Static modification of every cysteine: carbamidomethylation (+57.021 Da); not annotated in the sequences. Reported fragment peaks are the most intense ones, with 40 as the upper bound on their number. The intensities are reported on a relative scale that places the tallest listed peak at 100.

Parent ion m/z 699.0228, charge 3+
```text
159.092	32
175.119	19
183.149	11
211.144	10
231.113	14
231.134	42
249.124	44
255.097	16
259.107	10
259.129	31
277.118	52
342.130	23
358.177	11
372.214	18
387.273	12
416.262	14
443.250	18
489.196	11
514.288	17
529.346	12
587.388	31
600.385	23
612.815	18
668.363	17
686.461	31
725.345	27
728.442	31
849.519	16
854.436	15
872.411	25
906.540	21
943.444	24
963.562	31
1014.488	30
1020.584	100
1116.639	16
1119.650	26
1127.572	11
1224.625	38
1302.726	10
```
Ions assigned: 175.119 is y1+ +R; 416.262 is y3+ +LQ; 529.346 is y4+ +L; 600.385 is y5+ +A; 728.442 is y6+ +Q; 1116.639 is y10+; 1302.726 is y11+ +W; 255.097 is b2-H2O+; 342.130 is b3-H2O+; 489.196 is b4-H2O+; 159.092 is imm(W)
Possible sequences:
#1 [Acetyl]-TESFSQAWSSTLQALLQR, 0.90
Mods: acetylation on the N-terminus
Chemical formula: C92H143N25O31
Calculated mass: 2094.0382 Da
Backbone bonds with an ion: 7 of 17
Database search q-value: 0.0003
Observed mass: 2094.047 Da
Residues whose order the peaks leave open: T1-A7, S9-L12, L16-Q17
Further peaks fit a co-eluting peptide: EFVGGGYVTVLVR, 2+, precursor 698.39. Ions: 277.118 is b2+; 387.273 is y3+; 587.388 is y5+; 686.461 is y6+; 849.519 is y7+; 906.540 is y8+; 963.562 is y9+; 1020.584 is y10+; 1119.650 is y11+

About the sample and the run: Recorded for this sample: organism: Synechococcus; treatment: cyanophage infection. Protease for the digest: trypsin. Instrument: Q Exactive (fragmentation by HCD).